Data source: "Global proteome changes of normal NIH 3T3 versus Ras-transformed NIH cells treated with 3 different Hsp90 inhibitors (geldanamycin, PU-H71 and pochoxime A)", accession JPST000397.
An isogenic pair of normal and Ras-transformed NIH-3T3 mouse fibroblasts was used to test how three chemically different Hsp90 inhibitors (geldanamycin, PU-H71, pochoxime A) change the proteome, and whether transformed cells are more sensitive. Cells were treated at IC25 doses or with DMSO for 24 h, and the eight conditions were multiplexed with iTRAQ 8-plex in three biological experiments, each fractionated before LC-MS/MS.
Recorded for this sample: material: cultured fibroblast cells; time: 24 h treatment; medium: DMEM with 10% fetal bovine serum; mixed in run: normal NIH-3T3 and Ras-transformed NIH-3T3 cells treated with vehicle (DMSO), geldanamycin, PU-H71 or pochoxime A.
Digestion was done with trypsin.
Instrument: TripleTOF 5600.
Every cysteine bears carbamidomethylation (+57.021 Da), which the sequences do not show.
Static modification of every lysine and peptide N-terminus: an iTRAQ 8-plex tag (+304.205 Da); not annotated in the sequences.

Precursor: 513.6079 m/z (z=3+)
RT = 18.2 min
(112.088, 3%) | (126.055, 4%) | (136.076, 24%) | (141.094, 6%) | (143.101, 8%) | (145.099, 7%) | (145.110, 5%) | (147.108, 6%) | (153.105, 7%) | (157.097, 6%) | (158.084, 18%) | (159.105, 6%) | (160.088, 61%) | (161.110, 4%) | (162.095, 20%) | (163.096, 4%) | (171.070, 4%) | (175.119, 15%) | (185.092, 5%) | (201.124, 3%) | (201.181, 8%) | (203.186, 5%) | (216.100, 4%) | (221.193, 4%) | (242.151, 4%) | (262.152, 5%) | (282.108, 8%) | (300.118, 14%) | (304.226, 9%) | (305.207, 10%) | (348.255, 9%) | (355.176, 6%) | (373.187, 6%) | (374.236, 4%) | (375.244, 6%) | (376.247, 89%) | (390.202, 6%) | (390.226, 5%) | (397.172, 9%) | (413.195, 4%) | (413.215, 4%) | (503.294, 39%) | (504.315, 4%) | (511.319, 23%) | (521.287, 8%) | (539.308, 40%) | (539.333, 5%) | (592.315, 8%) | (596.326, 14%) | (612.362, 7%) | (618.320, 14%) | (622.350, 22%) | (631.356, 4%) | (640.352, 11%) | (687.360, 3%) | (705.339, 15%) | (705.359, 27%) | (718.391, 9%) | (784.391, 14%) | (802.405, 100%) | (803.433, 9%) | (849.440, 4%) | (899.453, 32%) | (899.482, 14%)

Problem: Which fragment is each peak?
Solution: 175.12 y1; 262.15 y2; 390.20 y3; 503.29 y4; 618.32 y5; 705.36 y6; 802.41 y7; 899.45 y8; 376.25 b1; 539.31 b2; 640.35 b3; 373.19 y3-NH3; 784.39 y7-H2O; 622.35 b3-H2O; 348.26 a1; 511.32 a2; 612.36 a3; 157.10 int. PS-CO; 185.09 int. PS; 242.15 int. LQ; 282.11 int. PSD-H2O; 300.12 int. PSD; 397.17 int. PPSD; 112.09 Imm-R-NH3; 136.08 Imm-Y

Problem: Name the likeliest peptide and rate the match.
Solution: AYTPPSDLQSR - 99%

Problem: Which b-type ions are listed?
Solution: b1, b2 and b3.

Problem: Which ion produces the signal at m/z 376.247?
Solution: That's b1 at m/z 376.247, in other words the first residue (A), charge 1+.